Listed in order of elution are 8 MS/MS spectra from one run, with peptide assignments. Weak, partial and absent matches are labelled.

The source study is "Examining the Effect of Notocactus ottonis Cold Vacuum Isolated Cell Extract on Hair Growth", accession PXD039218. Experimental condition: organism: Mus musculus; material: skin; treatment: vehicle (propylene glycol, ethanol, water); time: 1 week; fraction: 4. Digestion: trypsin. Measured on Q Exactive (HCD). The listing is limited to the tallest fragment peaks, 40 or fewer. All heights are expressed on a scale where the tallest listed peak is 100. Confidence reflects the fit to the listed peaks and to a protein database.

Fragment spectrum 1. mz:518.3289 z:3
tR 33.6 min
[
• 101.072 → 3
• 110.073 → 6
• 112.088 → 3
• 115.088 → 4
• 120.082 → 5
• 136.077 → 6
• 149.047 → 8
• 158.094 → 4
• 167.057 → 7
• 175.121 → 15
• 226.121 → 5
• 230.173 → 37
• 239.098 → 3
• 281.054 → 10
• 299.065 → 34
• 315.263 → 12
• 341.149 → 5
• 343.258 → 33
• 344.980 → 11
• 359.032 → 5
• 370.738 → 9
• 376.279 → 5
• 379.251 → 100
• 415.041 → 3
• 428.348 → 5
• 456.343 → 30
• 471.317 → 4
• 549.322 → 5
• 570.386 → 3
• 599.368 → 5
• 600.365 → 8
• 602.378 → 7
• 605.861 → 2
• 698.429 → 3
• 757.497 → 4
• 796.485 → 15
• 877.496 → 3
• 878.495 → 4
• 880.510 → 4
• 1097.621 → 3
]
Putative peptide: (+229.16)-LLPQDPQK(+229.16)R
Estimated confidence: 99%
Theoretical neutral mass: 1551.9503 Da
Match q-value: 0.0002
Source protein: Maleylacetoacetate isomerase (Gstz1, Q9WVL0)
Residues whose order the peaks leave open: P3-D5, P6-K8
Peak annotations: 175.121 (y1 +R), 757.497 (y4 +PQK(+229.16)), 379.251 (y4++), 549.322 (y7++ +PQD), 605.861 (y8++ +L), 343.258 (b1 +(+229.16)-L), 456.343 (b2 +L), 796.485 (b5 +PQD), 158.094 (y1-NH3), 370.738 (y4-NH3++), 315.263 (a1), 428.348 (a2), 226.121 (internal PQ), 341.149 (internal PQD), 101.072 (imm(Q)), 112.088 (imm(R-NH3)), 230.173 (whole tag)

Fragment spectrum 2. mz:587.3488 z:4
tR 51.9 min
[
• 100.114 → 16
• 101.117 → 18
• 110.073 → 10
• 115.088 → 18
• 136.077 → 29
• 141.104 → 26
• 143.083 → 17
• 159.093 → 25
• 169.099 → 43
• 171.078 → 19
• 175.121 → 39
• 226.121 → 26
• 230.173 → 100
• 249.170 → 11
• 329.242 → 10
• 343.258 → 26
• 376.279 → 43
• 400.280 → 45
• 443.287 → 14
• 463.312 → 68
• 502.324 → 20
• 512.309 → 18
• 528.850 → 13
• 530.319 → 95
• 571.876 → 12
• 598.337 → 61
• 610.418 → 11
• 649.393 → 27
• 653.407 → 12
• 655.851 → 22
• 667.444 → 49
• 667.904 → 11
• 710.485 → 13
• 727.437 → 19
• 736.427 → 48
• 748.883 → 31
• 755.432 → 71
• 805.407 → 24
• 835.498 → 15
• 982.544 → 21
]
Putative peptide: (+229.16)-ILAGDK(+229.16)NYITPEELRR
Estimated confidence: 60%
Peak annotations: 175.121 (y1 +R), 343.258 (b1 +(+229.16)-I), 528.850 (b6++), 136.077 (imm(Y))

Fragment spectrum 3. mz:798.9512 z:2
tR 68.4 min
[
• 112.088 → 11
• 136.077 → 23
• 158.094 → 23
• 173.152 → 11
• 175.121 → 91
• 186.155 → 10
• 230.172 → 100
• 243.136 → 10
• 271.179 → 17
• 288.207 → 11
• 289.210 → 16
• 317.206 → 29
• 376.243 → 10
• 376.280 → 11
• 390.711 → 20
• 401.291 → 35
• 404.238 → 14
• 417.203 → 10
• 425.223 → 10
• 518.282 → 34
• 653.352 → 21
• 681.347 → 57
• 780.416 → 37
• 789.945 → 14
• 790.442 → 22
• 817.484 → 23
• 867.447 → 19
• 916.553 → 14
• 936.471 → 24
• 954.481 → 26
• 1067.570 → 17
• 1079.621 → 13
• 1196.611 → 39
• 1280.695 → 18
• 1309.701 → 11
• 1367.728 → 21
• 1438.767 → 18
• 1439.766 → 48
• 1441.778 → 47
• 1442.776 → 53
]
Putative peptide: (+229.16)-SSNYVSSLEILR
Estimated confidence: 99%
Theoretical neutral mass: 1595.8722 Da
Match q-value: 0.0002
Source protein: Titin (Ttn, A2ASS6)
Residues whose order the peaks leave open: none
Peak annotations: 175.121 (y1 +R), 288.207 (y2 +L), 401.291 (y3 +I), 817.484 (y7), 916.553 (y8 +V), 1079.621 (y9 +Y), 1280.695 (y11 +SN), 317.206 (b1 +(+229.16)-S), 404.238 (b2 +S), 518.282 (b3 +N), 681.347 (b4 +Y), 780.416 (b5 +V), 867.447 (b6 +S), 954.481 (b7 +S), 1067.570 (b8 +L), 1196.611 (b9 +E), 1309.701 (b10 +I), 158.094 (y1-NH3), 271.179 (y2-NH3), 936.471 (b7-H2O), 289.210 (a1), 376.243 (a2), 653.352 (a4), 789.945 (precursor-H2O++), 790.442 (precursor-NH3++), 243.136 (internal LE), 417.203 (internal SSLE), 112.088 (imm(R-NH3)), 136.077 (imm(Y)), 230.172 (whole tag)

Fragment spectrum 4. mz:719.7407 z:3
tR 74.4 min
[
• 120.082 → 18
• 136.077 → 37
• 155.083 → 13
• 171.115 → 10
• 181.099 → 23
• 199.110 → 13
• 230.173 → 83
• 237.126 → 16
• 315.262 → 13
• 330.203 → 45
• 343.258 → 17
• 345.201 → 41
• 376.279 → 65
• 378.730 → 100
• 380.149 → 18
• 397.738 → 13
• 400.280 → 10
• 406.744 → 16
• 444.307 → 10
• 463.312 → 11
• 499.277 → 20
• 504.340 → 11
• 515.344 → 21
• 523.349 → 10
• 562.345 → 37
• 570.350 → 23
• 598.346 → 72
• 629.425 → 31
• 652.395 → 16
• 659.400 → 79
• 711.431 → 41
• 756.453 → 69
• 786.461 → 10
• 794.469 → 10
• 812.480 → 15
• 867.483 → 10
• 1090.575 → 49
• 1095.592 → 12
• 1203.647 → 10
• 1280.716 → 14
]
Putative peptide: (+229.16)-DPGVITYDLPTPPGEK(+229.16)
Estimated confidence: 99%
Theoretical neutral mass: 2156.1771 Da
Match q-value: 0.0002
Source protein: Valine--tRNA ligase (Vars1, Q9Z1Q9)
Residues whose order the peaks leave open: P2-G3, Y7-D8, P10-T11, G14-E15
Peak annotations: 376.279 (y1 +K(+229.16)), 562.345 (y3 +GE), 659.400 (y4 +P), 330.203 (y4++), 756.453 (y5 +P), 378.730 (y5++), 345.201 (b1 +(+229.16)-D), 499.277 (b3 +PG), 598.346 (b4 +V), 711.431 (b5 +I), 812.480 (b6 +T), 1090.575 (b8 +YD), 1203.647 (b9 +L), 794.469 (b6-H2O), 570.350 (a4), 155.083 (internal PG), 171.115 (internal PT-CO), 181.099 (internal PT-H2O), 199.110 (internal PT), 380.149 (internal TYD), 136.077 (imm(Y)), 230.173 (whole tag)

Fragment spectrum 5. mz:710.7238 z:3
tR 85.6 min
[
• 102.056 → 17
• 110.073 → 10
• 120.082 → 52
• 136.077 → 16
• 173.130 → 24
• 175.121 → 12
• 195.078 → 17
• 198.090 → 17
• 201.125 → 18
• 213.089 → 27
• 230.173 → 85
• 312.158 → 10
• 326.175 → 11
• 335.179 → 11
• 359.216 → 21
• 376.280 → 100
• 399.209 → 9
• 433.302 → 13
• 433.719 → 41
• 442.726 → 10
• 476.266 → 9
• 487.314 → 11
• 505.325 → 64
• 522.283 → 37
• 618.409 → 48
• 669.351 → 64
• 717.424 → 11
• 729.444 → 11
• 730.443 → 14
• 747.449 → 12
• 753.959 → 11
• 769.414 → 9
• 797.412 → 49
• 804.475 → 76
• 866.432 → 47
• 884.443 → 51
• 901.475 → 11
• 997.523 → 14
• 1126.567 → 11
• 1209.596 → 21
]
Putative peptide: (+229.16)-EYFQSLETVGELEK(+229.16)
Estimated confidence: 99%
Theoretical neutral mass: 2129.1298 Da
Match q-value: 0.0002
Source protein: Isoform 3 of Titin (Ttn, A2ASS6-3)
Residues whose order the peaks leave open: T8-V9
Peak annotations: 376.280 (y1 +K(+229.16)), 505.325 (y2 +E), 618.409 (y3 +L), 747.449 (y4 +E), 804.475 (y5 +G), 359.216 (b1 +(+229.16)-E), 522.283 (b2 +Y), 669.351 (b3 +F), 797.412 (b4 +Q), 884.443 (b5 +S), 997.523 (b6 +L), 1126.567 (b7 +E), 487.314 (y2-H2O), 729.444 (y4-H2O), 866.432 (b5-H2O), 769.414 (a4), 173.130 (internal SL-CO), 201.125 (internal SL), 102.056 (imm(E)), 120.082 (imm(F)), 136.077 (imm(Y)), 230.173 (whole tag)

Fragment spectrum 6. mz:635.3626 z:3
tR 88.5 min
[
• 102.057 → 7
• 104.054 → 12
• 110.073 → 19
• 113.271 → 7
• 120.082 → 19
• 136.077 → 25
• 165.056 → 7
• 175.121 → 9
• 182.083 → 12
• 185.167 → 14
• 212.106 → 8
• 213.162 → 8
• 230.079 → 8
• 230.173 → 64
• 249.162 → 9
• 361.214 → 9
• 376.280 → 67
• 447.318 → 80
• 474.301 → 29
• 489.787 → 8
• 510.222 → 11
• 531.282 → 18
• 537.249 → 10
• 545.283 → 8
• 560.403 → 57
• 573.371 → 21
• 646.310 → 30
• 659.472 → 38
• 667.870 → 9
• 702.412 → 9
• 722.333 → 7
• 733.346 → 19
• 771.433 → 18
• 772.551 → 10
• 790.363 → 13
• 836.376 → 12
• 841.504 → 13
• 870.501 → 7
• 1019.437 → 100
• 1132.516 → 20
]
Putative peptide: (+229.16)-WDDSGNDIIVLAK(+229.16)
Estimated confidence: 99%
Theoretical neutral mass: 1903.0457 Da
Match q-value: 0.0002
Residues whose order the peaks leave open: W1-D2, N6-D7
Peak annotations: 376.280 (y1 +K(+229.16)), 447.318 (y2 +A), 560.403 (y3 +L), 659.472 (y4 +V), 772.551 (y5 +I), 531.282 (b2 +(+229.16)-WD), 646.310 (b3 +D), 733.346 (b4 +S), 790.363 (b5 +G), 1019.437 (b7 +ND), 1132.516 (b8 +I), 185.167 (internal IV-CO), 213.162 (internal IV), 230.079 (internal ND), 230.173 (whole tag)

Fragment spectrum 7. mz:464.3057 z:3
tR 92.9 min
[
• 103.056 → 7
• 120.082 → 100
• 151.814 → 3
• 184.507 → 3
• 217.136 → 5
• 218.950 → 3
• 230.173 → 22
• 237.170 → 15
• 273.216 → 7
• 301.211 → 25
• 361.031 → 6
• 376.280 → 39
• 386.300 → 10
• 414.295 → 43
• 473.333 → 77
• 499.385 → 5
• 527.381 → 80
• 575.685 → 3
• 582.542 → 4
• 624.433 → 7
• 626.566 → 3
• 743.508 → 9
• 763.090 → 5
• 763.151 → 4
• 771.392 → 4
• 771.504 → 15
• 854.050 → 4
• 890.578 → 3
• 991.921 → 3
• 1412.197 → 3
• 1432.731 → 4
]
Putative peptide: (+229.16)-AILPFFPK(+229.16)
Estimated confidence: 99%
Theoretical neutral mass: 1389.8790 Da
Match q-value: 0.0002
Source protein: Angiotensin-converting enzyme (Ace, P09470)
Residues whose order the peaks leave open: none
Peak annotations: 376.280 (y1 +K(+229.16)), 473.333 (y2 +P), 237.170 (y2++), 301.211 (b1 +(+229.16)-A), 414.295 (b2 +I), 527.381 (b3 +L), 624.433 (b4 +P), 771.504 (b5 +F), 273.216 (a1), 386.300 (a2), 499.385 (a3), 743.508 (a5), 120.082 (imm(F)), 230.173 (whole tag)

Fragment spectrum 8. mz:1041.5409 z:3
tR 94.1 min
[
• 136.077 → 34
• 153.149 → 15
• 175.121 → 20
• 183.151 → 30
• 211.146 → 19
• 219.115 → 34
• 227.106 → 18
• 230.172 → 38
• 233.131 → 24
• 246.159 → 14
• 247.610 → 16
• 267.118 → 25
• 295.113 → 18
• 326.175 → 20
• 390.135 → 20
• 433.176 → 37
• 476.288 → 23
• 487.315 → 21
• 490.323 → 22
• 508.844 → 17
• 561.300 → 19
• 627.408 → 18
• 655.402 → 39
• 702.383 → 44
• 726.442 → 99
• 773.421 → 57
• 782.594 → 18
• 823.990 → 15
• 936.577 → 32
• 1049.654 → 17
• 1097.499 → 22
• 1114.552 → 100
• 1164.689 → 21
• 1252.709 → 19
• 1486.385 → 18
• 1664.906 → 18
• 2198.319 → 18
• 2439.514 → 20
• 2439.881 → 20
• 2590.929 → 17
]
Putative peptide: (+229.16)-SLGPAAPIIDSPYGDPIDPEDAPESITR
Estimated confidence: 90%
Theoretical neutral mass: 3121.5658 Da
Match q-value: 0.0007
Source protein: Cleavage stimulation factor subunit 2 tau variant (Cstf2t, Q8C7E9)
Residues whose order the peaks leave open: S1-G3, P4-A5, P7-I8, S11-D18, P19-D21, P23-E24, S25-T27
Peak annotations: 175.121 (y1 +R), 476.288 (y4 +SIT), 702.383 (y6 +PE), 773.421 (y7 +A), 1114.552 (y10 +PED), 487.315 (b3 +(+229.16)-SLG), 655.402 (b5 +PA), 726.442 (b6 +A), 936.577 (b8 +PI), 1049.654 (b9 +I), 1164.689 (b10 +D), 627.408 (a5), 183.151 (internal PI-CO), 211.146 (internal PI), 227.106 (internal PE), 326.175 (internal DPI), 433.176 (internal PYGD), 136.077 (imm(Y)), 230.172 (whole tag)